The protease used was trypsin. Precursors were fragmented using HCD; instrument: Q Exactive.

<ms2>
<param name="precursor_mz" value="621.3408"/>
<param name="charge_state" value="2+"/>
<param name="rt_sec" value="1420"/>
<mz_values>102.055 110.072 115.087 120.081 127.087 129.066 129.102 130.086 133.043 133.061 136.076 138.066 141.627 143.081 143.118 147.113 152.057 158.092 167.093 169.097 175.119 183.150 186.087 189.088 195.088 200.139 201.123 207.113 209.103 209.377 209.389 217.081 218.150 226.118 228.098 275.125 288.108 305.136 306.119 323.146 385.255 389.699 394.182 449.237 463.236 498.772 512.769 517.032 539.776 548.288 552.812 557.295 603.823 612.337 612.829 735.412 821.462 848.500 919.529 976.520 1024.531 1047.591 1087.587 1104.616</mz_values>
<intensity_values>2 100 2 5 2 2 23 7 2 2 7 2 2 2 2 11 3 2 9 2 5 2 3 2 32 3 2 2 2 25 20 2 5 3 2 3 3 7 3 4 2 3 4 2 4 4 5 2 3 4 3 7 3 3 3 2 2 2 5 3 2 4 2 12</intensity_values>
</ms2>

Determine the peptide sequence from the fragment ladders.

The 2+ precursor at m/z 621.3408 corresponds to a neutral mass of 1240.667 Da.

The y-ion series, read from the C-terminus, with a start of 19.018 (water plus a proton):
y1 147.113: +128.095 = K
y2 218.150: +71.037 = A
y 735.412: +517.262 = residues not identified by this step
y 848.500: +113.088 = L/I
y 919.529: +71.029 = A
y 1047.591: +128.062 = Q
y 1104.616: +57.025 = G
Difference between MH+ and the last y ion: 137.06 = H

b series from the N-terminal end, starting value H+ (1.007):
b2 195.088: +194.081 = possibly G + H (order not shown)
b3 323.146: +128.058 = Q
b4 394.182: +71.036 = A
b 1024.531: +630.349 = residues not identified by this step
MH+ - H2O - last b ion: 199.13 = possibly A + K (order not shown)

These singly charged ions give only part of the sequence: HGQAL[gap 517.262]AK. L is written for L/I.

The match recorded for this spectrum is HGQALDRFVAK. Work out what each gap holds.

DRFV weighs 517.265, for the gap of 517.262.
The peptide's calculated mass is 1240.668 Da.

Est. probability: 99%
Marked peaks: 110.072 = imm. H | 120.081 = imm. F | 129.102 = y1-H2O | 130.086 = y1-NH3 | 147.113 = y1 | 158.092 = internal GQ-CO | 167.093 = a2 | 186.087 = internal GQ | 195.088 = b2 | 200.139 = y2-H2O | 201.123 = y2-NH3 | 218.150 = y2 | 305.136 = b3-H2O | 306.119 = b3-NH3 | 323.146 = b3 | 389.699 = b7^2 | 394.182 = b4 | 463.236 = b8^2 | 512.769 = b9^2 | 539.776 = b10-NH3^2 | 548.288 = b10^2 | 552.812 = y10^2 | 612.337 = precursor-H2O^2 | 612.829 = precursor-NH3^2 | 735.412 = y6 | 848.500 = y7 | 919.529 = y8 | 1024.531 = b9 | 1047.591 = y9 | 1087.587 = y10-NH3 | 1104.616 = y10